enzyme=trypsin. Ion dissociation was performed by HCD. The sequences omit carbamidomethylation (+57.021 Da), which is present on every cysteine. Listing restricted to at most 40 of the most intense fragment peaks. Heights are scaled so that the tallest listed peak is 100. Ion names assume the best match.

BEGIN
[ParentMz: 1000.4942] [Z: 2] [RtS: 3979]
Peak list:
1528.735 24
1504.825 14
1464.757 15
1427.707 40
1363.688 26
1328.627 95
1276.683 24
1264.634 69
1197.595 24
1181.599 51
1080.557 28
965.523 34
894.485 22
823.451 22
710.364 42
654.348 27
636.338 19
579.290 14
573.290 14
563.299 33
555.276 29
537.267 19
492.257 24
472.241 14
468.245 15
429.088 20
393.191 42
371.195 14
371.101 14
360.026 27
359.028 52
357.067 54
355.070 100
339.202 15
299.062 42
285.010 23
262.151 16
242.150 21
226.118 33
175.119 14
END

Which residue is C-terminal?
It is arginine (R).

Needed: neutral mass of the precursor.
1998.974 Da, found by subtracting 1.00728 from the m/z and multiplying the difference by 2.

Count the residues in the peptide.
It has 19 residues.

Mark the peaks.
[(175.119, "y_1+"), (262.151, "y_2+"), (393.191, "y_3+"), (492.257, "y_4+"), (563.299, "y_5+"), (710.364, "y_6+"), (823.451, "y_7+"), (894.485, "y_8+"), (965.523, "y_9+"), (1080.557, "y_10+"), (1181.599, "y_11+"), (1328.627, "y_12+"), (1427.707, "y_13+"), (1528.735, "y_14+"), (242.150, "b_3+"), (371.195, "b_4+"), (472.241, "b_5+"), (573.290, "b_6+"), (1264.634, "y_12-CH4SO+"), (1464.757, "y_14-CH4SO+"), (555.276, "b_6-H2O+"), (654.348, "b_7-H2O+")]

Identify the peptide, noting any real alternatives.
* AGIETTVM(+15.99)TDAAIFAVMSR: 0.99

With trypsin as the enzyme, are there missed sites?
No missed sites.

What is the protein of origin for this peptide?
Translation initiation factor eIF2B subunit beta (EIF2B2, P49770), residues 210 to 228.

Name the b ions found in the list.
b3, b4, b5 and b6.

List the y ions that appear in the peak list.
y1, y2, y3, y4, y5, y6, y7, y8, y9, y10, y11, y12, y13 and y14.